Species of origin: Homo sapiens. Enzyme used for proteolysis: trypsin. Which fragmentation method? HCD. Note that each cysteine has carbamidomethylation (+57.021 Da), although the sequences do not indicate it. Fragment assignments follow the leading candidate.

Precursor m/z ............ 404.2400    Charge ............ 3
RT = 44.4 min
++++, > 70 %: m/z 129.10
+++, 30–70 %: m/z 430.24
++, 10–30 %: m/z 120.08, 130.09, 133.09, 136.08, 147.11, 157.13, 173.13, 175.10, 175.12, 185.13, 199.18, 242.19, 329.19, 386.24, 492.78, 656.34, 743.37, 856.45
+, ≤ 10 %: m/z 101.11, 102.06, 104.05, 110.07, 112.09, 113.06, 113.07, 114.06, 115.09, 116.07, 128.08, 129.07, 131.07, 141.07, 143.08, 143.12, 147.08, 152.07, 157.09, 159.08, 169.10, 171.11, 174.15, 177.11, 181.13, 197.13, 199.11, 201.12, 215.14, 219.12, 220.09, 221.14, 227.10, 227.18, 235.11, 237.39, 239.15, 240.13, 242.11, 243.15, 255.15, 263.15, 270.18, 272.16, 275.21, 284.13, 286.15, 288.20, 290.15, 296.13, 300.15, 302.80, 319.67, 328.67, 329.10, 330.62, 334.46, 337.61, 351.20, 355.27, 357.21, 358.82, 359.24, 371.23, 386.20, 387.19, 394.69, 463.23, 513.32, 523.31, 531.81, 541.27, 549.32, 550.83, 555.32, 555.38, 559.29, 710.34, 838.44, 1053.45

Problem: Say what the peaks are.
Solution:
mz,ion
175.12,y1
329.19,y3
430.24,y4
559.29,y5
656.34,y6
328.67,y6++
743.37,y7
856.45,y8
492.78,y9++
549.32,y10++
227.18,b2
355.27,b3
555.38,b5
255.15,y2-NH3
541.27,y5-H2O
319.67,y6-H2O++
838.44,y8-H2O
199.18,a2
101.11,imm K
102.06,imm E
112.09,imm R-NH3

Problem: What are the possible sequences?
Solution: ILKLSPETGPR
Estimated confidence: fairly confident, 90%

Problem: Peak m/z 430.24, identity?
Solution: It is y4 at m/z 430.24: the last 4 residues (TGPR), charge 1+.

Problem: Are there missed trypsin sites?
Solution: Yes: after K3 (1 in all).

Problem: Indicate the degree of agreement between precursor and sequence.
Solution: Theory gives m/z 404.2433; the error is then -8.2 ppm.

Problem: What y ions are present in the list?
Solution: y1, y3, y4, y5, y6, y7, y8, y9 and y10.